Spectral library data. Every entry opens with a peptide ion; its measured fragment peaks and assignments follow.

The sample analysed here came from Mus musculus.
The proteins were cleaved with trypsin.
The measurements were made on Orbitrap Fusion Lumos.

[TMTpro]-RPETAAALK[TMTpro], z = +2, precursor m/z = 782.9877
230.17:29.9
232.18:7.4
305.21:19.2 = cleaved tag
388.29:6.3
419.29:33.5
444.29:25.3
451.32:34.0 = y1
461.31:59.2 = b1
564.40:15.4 = y2
571.31:19.3
635.44:9.1 = y3
659.41:9.5 = a3
684.40:20.2
687.41:26.5 = b3
706.48:7.8 = y4
755.47:6.1
766.46:7.9
773.98:7.9 = precursor-H2O^2
842.47:6.1 = b5-NH3
859.50:7.3 = b5
878.56:7.0 = y6
902.54:6.2 = a6
913.51:9.0 = b6-NH3
930.53:8.0 = b6
973.57:10.5 = a7
984.54:11.6 = b7-NH3
1001.57:13.3 = b7
1086.65:30.6 = y8-H2O
1097.63:8.1 = b8-NH3
1104.66:27.8 = y8
1114.65:23.2 = b8
1132.66:37.7
1260.76:12.6
1332.79:9.8
1335.80:31.5
1386.81:18.3
1403.83:100.0
1432.82:7.0
1520.94:9.0
1547.94:39.6
Probability: 0.99

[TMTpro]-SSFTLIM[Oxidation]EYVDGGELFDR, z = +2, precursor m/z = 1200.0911
175.12:29.7 = y1
230.17:7.2
233.18:4.6
305.21:5.7 = cleaved tag
392.25:18.2 = b1
420.19:4.8 = y3-NH3
479.28:11.5 = b2
550.30:10.7 = y4
598.35:6.8 = a3
626.34:15.0 = b3
683.37:4.0
699.40:4.3 = a4
709.38:3.7 = b4-H2O
727.39:23.4 = b4
736.36:3.6 = y6
793.38:100.0 = y7
812.48:6.8 = a5
822.46:7.9 = b5-H2O
840.47:36.6 = b5
908.41:9.2 = y8
925.56:11.6 = a6
953.56:29.6 = b6
1007.47:9.3 = y9
1036.59:7.6 = b7-CH4SO
1165.64:8.6 = b8-CH4SO
1170.54:15.0 = y10
1229.64:5.1 = b8
1281.57:4.7 = y11-H2O
1299.58:9.3 = y11
1328.70:4.0 = b9-CH4SO
1382.62:24.0 = y12-CH4SO
1446.61:3.8 = y12
1495.70:13.2 = y13-CH4SO
1542.80:8.2 = b11-CH4SO
1608.78:6.9 = y14-CH4SO
1709.82:7.0 = y15-CH4SO
1943.92:4.3 = y17-CH4SO
2249.13:5.1
2317.16:5.7
2335.16:96.1
Probability: 0.99

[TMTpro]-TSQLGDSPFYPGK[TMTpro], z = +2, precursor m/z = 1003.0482
230.17:15.9
233.18:9.7
305.21:15.3 = cleaved tag
321.21:10.4
348.26:5.8
376.25:20.7
406.26:12.9 = b1
451.32:17.9 = y1
467.31:18.9
493.29:10.2 = b2
578.31:22.2
580.40:7.1
605.39:100.0 = y3
621.35:18.0 = b3
679.36:7.4
734.43:12.7 = b4
766.39:18.0
768.45:15.2 = y4
791.46:6.1 = b5
861.46:5.7
879.47:14.3
906.48:33.2 = b6
980.52:7.1
993.51:17.1 = b7
1009.52:6.8
1012.57:12.0 = y6
1099.60:9.4 = y7
1127.59:7.0
1237.63:11.0 = b9
1372.70:5.6 = a10
1373.70:15.1
1400.69:7.3 = b10
1401.70:19.4
1426.66:5.6
1428.76:10.7
1630.81:6.9
1827.91:5.9
1844.94:10.3
1845.92:16.7
1848.95:12.0
Probability: 0.99

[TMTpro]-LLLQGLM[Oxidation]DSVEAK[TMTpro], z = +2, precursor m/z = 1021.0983
230.17:25.7
305.21:41.9 = cleaved tag
388.29:8.5
390.30:31.5 = a1
406.26:6.8
418.30:100.0 = b1
451.32:49.2 = y1
503.39:10.3 = a2
522.36:42.4 = y2
531.38:80.2 = b2
616.47:9.4 = a3
633.39:6.9 = y3-H2O
644.47:49.8 = b3
651.40:35.0 = y3
744.53:7.0 = a4
750.47:7.3 = y4
772.52:38.5 = b4
829.54:24.2 = b5
837.50:27.0 = y5
914.64:7.4 = a6
942.63:14.3 = b6
952.52:9.9 = y6
1025.66:7.7 = b7-CH4SO
1035.56:12.1 = y7-CH4SO
1140.69:12.9 = b8-CH4SO
1148.64:6.7 = y8-CH4SO
1205.67:21.8 = y9-CH4SO
1226.51:7.1
1269.67:5.9 = y9
1316.71:7.0
1327.80:6.7
1333.72:6.8 = y10-CH4SO
1447.82:9.8
1456.83:11.3
1520.83:6.0
1560.90:10.8
1817.04:16.5
1820.07:7.4
1821.06:18.8
1978.19:69.0
Probability: 0.99

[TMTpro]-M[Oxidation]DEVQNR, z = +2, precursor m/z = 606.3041
110.07:1.9
149.21:1.5
149.23:2.7
154.09:2.4
175.12:5.7 = y1
230.17:2.5
272.13:2.2 = y2-NH3
276.22:2.3
305.21:2.8 = cleaved tag
366.14:1.5
449.27:5.0
503.28:5.3 = b2-CH4SO
509.29:2.0
516.29:5.3 = y4
570.30:5.8
598.79:3.1
632.32:4.3 = b3-CH4SO
640.31:2.2
645.33:16.3 = y5
696.32:2.0 = b3
714.35:1.8
731.39:4.8 = b4-CH4SO
741.31:1.7
760.36:4.5 = y6
795.38:1.8 = b4
859.45:2.0 = b5-CH4SO
915.43:1.9
918.44:2.2
969.44:2.4
972.45:1.8
986.47:10.9
987.35:1.4
990.47:14.7
993.37:1.6
1050.47:2.4
1054.47:1.9
1075.58:1.8
1120.58:2.9
1129.60:1.6
1147.60:100.0
Probability: 0.99